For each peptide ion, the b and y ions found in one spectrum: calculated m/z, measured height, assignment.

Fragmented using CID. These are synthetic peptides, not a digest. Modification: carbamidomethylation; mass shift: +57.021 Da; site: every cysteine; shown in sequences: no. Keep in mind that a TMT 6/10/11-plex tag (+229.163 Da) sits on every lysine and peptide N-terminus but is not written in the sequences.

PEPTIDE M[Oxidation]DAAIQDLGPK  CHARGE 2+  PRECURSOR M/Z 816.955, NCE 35
473.328	428	y2
492.233	143	b2
530.350	285	y3
643.434	999	y4
758.461	143	y5
990.476	428	b7
1141.678	143	y9

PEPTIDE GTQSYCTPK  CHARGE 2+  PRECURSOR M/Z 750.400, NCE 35
287.192	70	b1
376.276	240	y1
388.239	120	b2
473.328	999	y2
516.298	230	b3
574.376	190	y3
603.330	250	b4
734.407	330	y4
766.393	210	b5
897.470	230	y5
926.424	350	b6
984.502	380	y6
1027.472	659	b7
1112.561	110	y7
1124.524	40	b8
1213.608	50	y8

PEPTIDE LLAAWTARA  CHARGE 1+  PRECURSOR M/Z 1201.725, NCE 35
343.254	80	b1
418.241	20	y4
456.338	330	b2
527.375	599	b3
598.413	999	b4
604.320	60	y5
675.357	80	y6
746.394	80	y7
784.492	709	b5
859.478	60	y8
885.540	649	b6
956.577	350	b7
1112.678	999	b8

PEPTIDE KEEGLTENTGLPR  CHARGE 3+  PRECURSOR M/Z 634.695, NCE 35
272.172	143	y2
294.218	143	b1++
358.739	642	b2++
385.256	48	y3
423.260	999	b3++
442.277	214	y4
451.771	619	b4++
543.325	166	y5
558.837	285	b6++
587.428	71	b1
623.358	285	b7++
657.368	547	y6
658.328	262	y12++
680.380	262	b8++
716.471	95	b2
759.414	738	b10++
786.410	214	y7
815.956	523	b11++
845.513	48	b3
864.483	309	b12++
887.458	404	y8
902.535	48	b4
1000.542	71	y9
1015.619	71	b5
1057.564	309	y10
1186.606	143	y11
1315.649	71	y12

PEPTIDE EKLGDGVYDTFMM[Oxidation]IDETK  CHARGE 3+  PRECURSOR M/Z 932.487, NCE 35
376.276	363	y1
477.323	272	y2
501.305	636	b5++
529.816	91	b6++
579.350	182	b7++
606.366	363	y3
660.882	182	b8++
716.471	91	b2
718.395	999	b9++
721.393	636	y4
738.352	91	y10++
768.919	363	b10++
829.555	363	b3
834.477	545	y5
842.453	726	b11++
869.417	91	y12++
886.576	182	b4
897.928	91	y13++
907.974	363	b12++
981.512	818	y6
983.952	636	y15++
1001.603	182	b5
1038.033	272	b14++
1095.547	272	b15++
1112.553	363	y7
1157.693	91	b7
1160.068	182	b16++
1210.592	182	b17++
1219.123	91	y17++
1320.756	454	b8
1360.669	182	y9

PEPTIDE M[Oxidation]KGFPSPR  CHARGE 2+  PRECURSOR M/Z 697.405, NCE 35
272.172	392	y2
330.677	71	y6++
359.204	107	y3
377.206	250	b1
456.257	963	y4
469.780	178	b4++
509.306	285	y7++
518.307	571	b5++
561.823	500	b6++
603.325	500	y5
610.349	428	b7++
660.346	999	y6
734.464	357	b2
791.485	178	b3
938.553	785	b4
1017.604	571	y7
1035.606	71	b5
1122.638	357	b6
1219.691	214	b7

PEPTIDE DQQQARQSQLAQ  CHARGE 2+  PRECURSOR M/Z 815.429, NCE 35
345.197	200	b1
473.256	50	b2
478.759	40	b6++
542.788	30	b7++
586.305	40	b8++
601.314	70	b3
650.334	480	b9++
706.876	599	b10++
729.373	140	b4
742.394	999	b11++
800.410	90	b5
830.448	50	y7
901.485	100	y8
956.511	80	b6
1029.544	50	y9
1084.570	20	b7
1157.602	50	y10
1171.602	20	b8
1285.661	190	y11
1299.660	30	b9
1412.744	20	b10
1483.781	20	b11

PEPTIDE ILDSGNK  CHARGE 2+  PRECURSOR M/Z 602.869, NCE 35
343.254	240	b1
376.276	130	y1
456.338	150	b2
490.319	50	y2
547.340	100	y3
571.365	999	b3
634.372	949	y4
658.397	70	b4
715.419	60	b5
749.399	260	y5
829.462	50	b6
862.483	360	y6

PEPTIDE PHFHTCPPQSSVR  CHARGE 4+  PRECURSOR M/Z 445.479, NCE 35
175.119	103	y1
274.187	34	y2
337.185	138	y6++
361.219	207	y3
369.518	241	b7+++
385.711	103	y7++
401.869	103	b8+++
425.232	69	b5++
464.282	34	b2
473.566	172	b10+++
484.898	34	y12+++
505.247	999	b6++
535.600	34	b12+++
553.774	172	b7++
576.310	69	y5
602.300	34	b8++
611.350	69	b3
666.329	103	b9++

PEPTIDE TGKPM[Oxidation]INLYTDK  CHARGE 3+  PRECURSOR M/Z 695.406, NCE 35
246.155	20	y2++
331.218	100	b1
373.252	340	b3++
376.276	999	y1
388.239	30	b2
421.779	40	b4++
434.753	20	y5++
491.303	240	y2
495.296	170	b5++
548.316	10	y7++
551.838	210	b6++
592.350	629	y3
608.860	619	b7++
621.834	110	y8++
665.402	729	b8++
670.360	110	y9++
745.497	120	b3
746.934	480	b9++
755.414	709	y4
797.457	190	b10++
842.550	10	b4
848.989	50	y10++
854.971	779	b11++
868.498	240	y5
877.500	20	y11++
982.541	200	y6
989.585	30	b5
1095.625	50	y7
1102.669	40	b6
1216.712	30	b7
1242.660	20	y8
1339.713	80	y9
1696.971	10	y10
1708.934	10	b11

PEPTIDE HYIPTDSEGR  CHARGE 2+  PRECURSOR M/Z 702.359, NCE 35
232.140	230	y2
361.183	10	y3
367.229	330	b1
448.215	859	y4
530.292	549	b2
563.242	30	y5
586.793	40	b8++
615.304	120	b9++
643.377	999	b3
664.290	20	y6
740.429	10	b4
761.342	899	y7
841.477	30	b5
874.427	360	y8
956.504	799	b6
1037.490	599	y9
1043.536	20	b7
1172.578	190	b8
1229.600	50	b9